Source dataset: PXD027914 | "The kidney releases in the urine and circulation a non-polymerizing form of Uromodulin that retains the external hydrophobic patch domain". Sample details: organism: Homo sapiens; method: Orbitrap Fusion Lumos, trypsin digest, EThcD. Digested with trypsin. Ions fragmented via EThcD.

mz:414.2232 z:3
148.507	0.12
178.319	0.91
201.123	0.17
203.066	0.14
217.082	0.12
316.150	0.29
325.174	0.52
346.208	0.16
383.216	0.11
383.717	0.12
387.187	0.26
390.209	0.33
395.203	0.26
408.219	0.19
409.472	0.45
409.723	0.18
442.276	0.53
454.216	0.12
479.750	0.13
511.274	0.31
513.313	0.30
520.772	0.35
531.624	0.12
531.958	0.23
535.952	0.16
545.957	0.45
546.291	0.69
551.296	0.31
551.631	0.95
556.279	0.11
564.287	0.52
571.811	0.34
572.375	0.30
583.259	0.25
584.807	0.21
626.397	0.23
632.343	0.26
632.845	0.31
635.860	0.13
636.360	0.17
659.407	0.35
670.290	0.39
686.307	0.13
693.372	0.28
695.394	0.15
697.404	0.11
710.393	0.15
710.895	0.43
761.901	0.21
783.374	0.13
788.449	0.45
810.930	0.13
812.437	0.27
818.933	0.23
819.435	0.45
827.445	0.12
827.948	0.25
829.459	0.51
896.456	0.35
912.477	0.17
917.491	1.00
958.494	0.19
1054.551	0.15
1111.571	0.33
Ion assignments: 201.123 b2, 325.174 z3, 346.208 c3, 408.219 parent-18^3+, 454.216 z4, 520.772 y9^2+, 556.279 z10^2+, 564.287 y10^2+, 572.375 c5, 583.259 z5, 659.407 c6, 670.290 z6, 686.307 y6, 783.374 z7, 788.449 c7, 896.456 z8, 912.477 y8, 917.491 c8, 1054.551 c9, 1111.571 c10
ID: ISQLISEEHGK [99%]
Modifications: none | Chemical formula: C53H89N15O19 | Calculated monoisotopic mass: 1239.6459 Da | Precursor mass error: +1.5 ppm | Explained intensity: 33% | Bonds covered: 10 of 10 | Measured neutral mass: 1239.648 Da | Stretches of unproven order: none